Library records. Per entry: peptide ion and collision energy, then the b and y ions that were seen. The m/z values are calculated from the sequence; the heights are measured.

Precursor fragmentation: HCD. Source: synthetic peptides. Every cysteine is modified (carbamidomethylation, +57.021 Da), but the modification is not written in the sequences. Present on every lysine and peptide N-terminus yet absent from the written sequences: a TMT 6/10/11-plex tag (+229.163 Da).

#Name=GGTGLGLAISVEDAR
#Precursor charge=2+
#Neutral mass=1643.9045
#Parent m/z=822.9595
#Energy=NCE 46
mz[175.119]=3401 "y1"; mz[246.156]=10000 "y2"; mz[287.192]=900 "b1"; mz[344.213]=800 "b2"; mz[361.183]=800 "y3"
mz[445.261]=900 "b3"; mz[487.269]=100 "y9^2+"; mz[490.226]=200 "y4"; mz[502.282]=2100 "b4"; mz[589.294]=200 "y5"
mz[615.366]=1300 "b5"; mz[672.388]=4800 "b6"; mz[676.326]=300 "y6"; mz[785.472]=2100 "b7"; mz[789.410]=100 "y7"
mz[856.509]=1500 "b8"; mz[860.447]=100 "y8"; mz[969.593]=200 "b9"; mz[1030.553]=100 "y10"; mz[1056.625]=100 "b10"

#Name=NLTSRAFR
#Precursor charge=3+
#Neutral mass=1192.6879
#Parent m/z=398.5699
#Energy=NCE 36
mz[175.119]=6699 "y1"; mz[275.166]=200 "y4^2+"; mz[318.682]=800 "y5^2+"; mz[322.187]=1400 "y2"; mz[344.213]=10000 "b1"
mz[369.206]=400 "y6^2+"; mz[393.224]=4299 "y3"; mz[401.243]=1899 "b5^2+"; mz[425.748]=900 "y7^2+"; mz[436.761]=400 "b6^2+"
mz[457.297]=4700 "b2"; mz[510.295]=1100 "b7^2+"; mz[558.345]=1300 "b3"; mz[645.377]=500 "b4"; mz[737.405]=300 "y6"

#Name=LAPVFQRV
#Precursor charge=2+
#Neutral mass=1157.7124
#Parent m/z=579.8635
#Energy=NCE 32
mz[118.086]=300 "y1"; mz[274.187]=600 "y2"; mz[343.254]=8198 "b1"; mz[373.221]=300 "y6^2+"; mz[402.246]=600 "y3"
mz[414.291]=10000 "b2"; mz[511.344]=500 "b3"; mz[521.324]=6899 "b7^2+"; mz[549.314]=600 "y4"; mz[610.413]=8701 "b4"
mz[648.383]=200 "y5"; mz[745.436]=7598 "y6"; mz[757.481]=3701 "b5"; mz[816.473]=5498 "y7"; mz[885.540]=1500 "b6"

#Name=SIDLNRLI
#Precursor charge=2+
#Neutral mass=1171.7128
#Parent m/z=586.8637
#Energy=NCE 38
mz[132.102]=441 "y1"; mz[245.186]=735 "y2"; mz[317.202]=1765 "b1"; mz[401.287]=441 "y3"; mz[430.286]=1323 "b2"
mz[464.774]=5439 "b6^2+"; mz[515.330]=1177 "y4"; mz[521.316]=1177 "b7^2+"; mz[545.313]=10000 "b3"; mz[628.414]=6323 "y5"
mz[658.397]=2354 "b4"; mz[743.441]=1030 "y6"; mz[772.440]=1323 "b5"; mz[856.525]=735 "y7"

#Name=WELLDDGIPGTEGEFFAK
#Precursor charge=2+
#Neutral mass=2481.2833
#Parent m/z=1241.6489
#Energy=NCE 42
mz[376.276]=3999 "y1"; mz[416.250]=4299 "b1"; mz[447.313]=2700 "y2"; mz[545.292]=10000 "b2"; mz[594.381]=1700 "y3"
mz[658.376]=3999 "b3"; mz[741.450]=1200 "y4"; mz[771.460]=1400 "b4"; mz[870.492]=200 "y5"; mz[886.487]=1899 "b5"
mz[927.514]=800 "y6"; mz[1001.514]=2800 "b6"; mz[1056.556]=200 "y7"; mz[1058.536]=2600 "b7"; mz[1157.604]=200 "y8"
mz[1171.620]=300 "b8"; mz[1214.625]=200 "y9"; mz[1311.678]=1000 "y10"

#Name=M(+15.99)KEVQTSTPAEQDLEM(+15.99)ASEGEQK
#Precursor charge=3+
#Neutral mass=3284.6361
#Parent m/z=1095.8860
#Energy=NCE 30
mz[376.276]=2391 "y1"; mz[504.334]=1957 "y2"; mz[545.820]=870 "b5^2+"; mz[562.776]=435 "y8^2+"; mz[596.344]=870 "b6^2+"
mz[633.377]=652 "y3"; mz[639.860]=1087 "b7^2+"; mz[690.398]=10000 "y4"; mz[774.429]=1305 "b10^2+"; mz[805.383]=652 "y12^2+"
mz[819.441]=2391 "y5"; mz[838.950]=3044 "b11^2+"; mz[863.506]=652 "b3"; mz[902.979]=2174 "b12^2+"; mz[906.473]=5654 "y6"
mz[953.949]=4348 "y15^2+"; mz[960.493]=6523 "b13^2+"; mz[962.575]=652 "b4"; mz[977.510]=5000 "y7"; mz[1004.473]=1087 "y16^2+"
mz[1017.035]=3914 "b14^2+"; mz[1081.556]=5435 "b15^2+"; mz[1124.546]=2827 "y8"; mz[1155.074]=2174 "b16^2+"; mz[1190.592]=2391 "b17^2+"
mz[1191.681]=652 "b6"; mz[1234.109]=652 "b18^2+"; mz[1253.588]=3044 "y9"; mz[1278.713]=1087 "b7"; mz[1298.630]=870 "b19^2+"
mz[1366.672]=1305 "y10"; mz[1379.760]=3262 "b8"; mz[1391.662]=652 "b21^2+"; mz[1455.691]=652 "b22^2+"; mz[1481.699]=1087 "y11"
mz[1609.758]=435 "y12"

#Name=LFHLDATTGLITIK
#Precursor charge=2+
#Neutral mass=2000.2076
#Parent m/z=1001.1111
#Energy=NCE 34
mz[343.254]=7690 "b1"; mz[376.276]=10000 "y1"; mz[489.360]=3845 "y2"; mz[490.323]=7690 "b2"; mz[590.407]=7690 "y3"
mz[593.327]=1538 "b9^2+"; mz[627.382]=8462 "b3"; mz[703.492]=3076 "y4"; mz[740.466]=4614 "b4"; mz[756.453]=1538 "y12^2+"
mz[756.935]=769 "b12^2+"; mz[829.988]=1538 "y13^2+"; mz[855.493]=9229 "b5"; mz[873.597]=2307 "y6"; mz[926.530]=2307 "b6"
mz[974.645]=3076 "y7"; mz[1027.577]=1538 "b7"; mz[1075.692]=3076 "y8"; mz[1146.729]=5386 "y9"; mz[1185.646]=1538 "b9"
mz[1261.756]=4614 "y10"; mz[1298.731]=2307 "b10"; mz[1374.841]=3076 "y11"; mz[1411.815]=1538 "b11"; mz[1511.899]=2307 "y12"
mz[1512.862]=1538 "b12"

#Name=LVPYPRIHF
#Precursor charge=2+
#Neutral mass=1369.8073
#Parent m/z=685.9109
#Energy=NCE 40
mz[303.145]=3101 "y2"; mz[335.195]=700 "y5^2+"; mz[343.254]=10000 "b1"; mz[416.229]=1100 "y3"; mz[442.323]=6201 "b2"
mz[478.300]=1700 "b6^2+"; mz[539.375]=400 "b3"; mz[603.371]=600 "b8^2+"; mz[669.383]=1200 "y5"; mz[702.439]=2200 "b4"
mz[799.492]=300 "b5"; mz[832.446]=300 "y6"; mz[929.499]=5298 "y7"; mz[1028.568]=1700 "y8"

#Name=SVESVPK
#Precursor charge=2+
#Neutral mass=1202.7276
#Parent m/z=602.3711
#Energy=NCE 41
mz[317.202]=2700 "b1"; mz[376.276]=1600 "y1"; mz[416.271]=1000 "b2"; mz[473.328]=10000 "y2"; mz[545.313]=2700 "b3"
mz[572.397]=300 "y3"; mz[632.345]=5400 "b4"; mz[659.429]=900 "y4"; mz[731.414]=2700 "b5"; mz[788.472]=600 "y5"
mz[887.540]=300 "y6"